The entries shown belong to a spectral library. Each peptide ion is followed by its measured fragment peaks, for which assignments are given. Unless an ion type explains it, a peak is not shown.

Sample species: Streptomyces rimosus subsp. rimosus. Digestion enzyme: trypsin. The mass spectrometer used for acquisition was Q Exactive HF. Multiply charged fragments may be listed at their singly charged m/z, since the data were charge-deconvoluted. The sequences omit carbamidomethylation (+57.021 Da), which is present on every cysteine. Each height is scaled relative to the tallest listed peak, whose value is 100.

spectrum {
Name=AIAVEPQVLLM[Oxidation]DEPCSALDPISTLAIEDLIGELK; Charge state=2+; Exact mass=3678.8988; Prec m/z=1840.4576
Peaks
- 256.166 = 12 "b_3+"
- 260.197 = 6 "y_2+"
- 300.155 = 5 "internal AVE"
- 325.188 = 22 "internal PQV"
- 355.235 = 6 "b_4+"
- 438.271 = 15 "internal PQVL"
- 446.262 = 28 "y_4+"
- 484.278 = 9 "b_5+"
- 551.358 = 7 "internal PQVLL"
- 559.347 = 8 "y_5+"
- 644.270 = 9 "internal PCSALD"
- 672.432 = 14 "y_6+"
- 709.389 = 5 "b_7+"
- 787.461 = 13 "y_7+"
- 808.456 = 22 "b_8+"
- 916.501 = 26 "y_8+"
- 921.543 = 11 "b_9+"
- 1029.587 = 18 "y_9+"
- 1100.622 = 23 "y_10+"
- 1314.763 = 5 "y_12+"
- 1401.788 = 28 "y_13+"
- 1611.924 = 100 "y_15+"
- 1726.951 = 19 "y_16+"
- 1911.062 = 6 "y_18+"
- 2255.193 = 55 "y_21+"
- 3196.639 = 7 "y_29+"
}
Confidence: confident

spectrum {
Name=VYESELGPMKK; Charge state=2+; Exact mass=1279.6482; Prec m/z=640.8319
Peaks
- 104.054 = 10 "imm M"
- 129.103 = 23 "y_1-H2O+"
- 136.076 = 98 "imm Y"
- 147.113 = 11 "y_1+"
- 171.113 = 9 "internal LG"
- 235.145 = 100 "a_2+"
- 263.140 = 44 "b_2+"
- 265.119 = 14 "internal YE-CO"
- 275.209 = 7 "y_2+"
- 293.115 = 14 "internal YE"
- 357.196 = 10 "internal PMK"
- 414.218 = 6 "internal GPMK"
- 503.303 = 14 "y_4+"
- 560.325 = 32 "y_5+"
- 673.408 = 25 "y_6+"
- 802.455 = 13 "y_7+"
- 889.483 = 61 "y_8+"
- 1000.514 = 27 "y_9-H2O+"
- 1018.527 = 83 "y_9+"
- 1181.591 = 20 "y_10+"
}
Confidence: confident

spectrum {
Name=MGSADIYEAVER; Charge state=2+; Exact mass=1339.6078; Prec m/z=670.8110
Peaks
- 104.054 = 40 "imm M"
- 175.120 = 34 "y_1+"
- 189.070 = 22 "b_2+"
- 258.091 = 15 "b_3-H2O+"
- 274.104 = 11 "internal SAD"
- 276.102 = 18 "b_3+"
- 331.126 = 12 "internal GSAD"
- 462.167 = 13 "b_5+"
- 474.269 = 23 "y_4+"
- 603.312 = 29 "y_5+"
- 766.374 = 100 "y_6+"
- 879.459 = 46 "y_7+"
- 994.487 = 55 "y_8+"
- 1065.524 = 23 "y_9+"
- 1152.557 = 11 "y_10+"
- 1209.579 = 34 "y_11+"
}
Confidence: confident

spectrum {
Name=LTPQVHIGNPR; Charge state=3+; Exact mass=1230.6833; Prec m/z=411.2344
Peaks
- 86.097 = 100 "imm L/I"
- 101.072 = 11 "imm Q"
- 110.072 = 20 "imm H"
- 175.120 = 23 "y_1+"
- 187.145 = 21 "a_2+"
- 215.140 = 9 "b_2+"
- 226.119 = 21 "internal PQ"
- 272.172 = 7 "y_2+"
- 325.188 = 7 "internal PQV"
- 443.237 = 24 "y_4+"
- 556.321 = 16 "y_5+"
- 693.382 = 39 "y_6+"
- 792.449 = 21 "y_7+"
- 1017.562 = 27 "y_9+"
}
Confidence: confident

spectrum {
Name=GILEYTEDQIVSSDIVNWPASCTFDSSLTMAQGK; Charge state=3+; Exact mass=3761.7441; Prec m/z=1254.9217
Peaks
- 284.198 = 3 "b_3+"
- 290.099 = 3 "internal SSD"
- 315.166 = 3 "y_3-NH3+"
- 332.193 = 6 "y_3+"
- 403.232 = 11 "y_4+"
- 413.241 = 4 "b_4+"
- 534.273 = 7 "y_5+"
- 635.320 = 12 "y_6+"
- 677.358 = 3 "b_6+"
- 748.406 = 4 "y_7+"
- 835.438 = 6 "y_8+"
- 922.467 = 14 "y_9+"
- 1031.466 = 5 "b_9-H2O+"
- 1037.493 = 12 "y_10+"
- 1049.480 = 10 "b_9+"
- 1144.551 = 6 "b_10-H2O+"
- 1162.567 = 12 "b_10+"
- 1184.564 = 10 "y_11+"
- 1261.636 = 8 "b_11+"
- 1285.615 = 12 "y_12+"
- 1445.644 = 4 "y_13+"
- 1532.678 = 16 "y_14+"
- 1550.732 = 6 "b_14+"
- 1603.714 = 8 "y_15+"
- 1682.762 = 3 "y_16-H2O+"
- 1683.750 = 5 "y_16-NH3+"
- 1700.766 = 100 "y_16+"
- 1886.847 = 18 "y_17+"
}
Confidence: confident